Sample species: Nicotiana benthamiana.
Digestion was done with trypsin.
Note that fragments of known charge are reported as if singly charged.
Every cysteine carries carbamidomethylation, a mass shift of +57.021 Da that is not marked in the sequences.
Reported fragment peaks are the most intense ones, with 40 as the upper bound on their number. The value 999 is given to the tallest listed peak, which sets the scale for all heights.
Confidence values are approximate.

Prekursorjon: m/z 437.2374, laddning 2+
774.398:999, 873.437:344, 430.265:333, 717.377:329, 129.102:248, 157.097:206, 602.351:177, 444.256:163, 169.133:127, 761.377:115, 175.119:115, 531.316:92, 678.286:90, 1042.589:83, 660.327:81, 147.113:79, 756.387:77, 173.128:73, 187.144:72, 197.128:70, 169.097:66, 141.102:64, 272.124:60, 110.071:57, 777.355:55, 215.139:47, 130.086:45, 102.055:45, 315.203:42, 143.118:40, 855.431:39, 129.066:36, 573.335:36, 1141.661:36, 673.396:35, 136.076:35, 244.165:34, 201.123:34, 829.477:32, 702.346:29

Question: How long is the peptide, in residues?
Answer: 9 residues long.

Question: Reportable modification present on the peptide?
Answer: No, there is none to report.

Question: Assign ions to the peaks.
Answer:
129.10,a2+
130.09,y1-NH3+
147.11,y1+
157.10,b2+
272.12,b3+
315.20,y3-H2O+
430.27,y4+
531.32,y5+
602.35,y6+
717.38,y7+
756.39,y8-H2O+
774.40,y8+

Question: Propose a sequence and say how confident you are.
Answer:
  VGDATPSVK (0.99)

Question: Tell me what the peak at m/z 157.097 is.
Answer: The annotation at m/z 157.097 is b2+, which stands for the first 2 residues (VG), charge 1+.

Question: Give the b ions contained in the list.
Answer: b2 and b3.

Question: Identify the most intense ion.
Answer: mz=774.398; ion=y8+; description=the last 8 residues (GDATPSVK), charge 1+

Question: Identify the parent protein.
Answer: Splicing factor 3B subunit 1 (LOC104224074, A0A1U7WH24, Nicotiana sylvestris), residues 218 to 226 (shared; other genes: 1).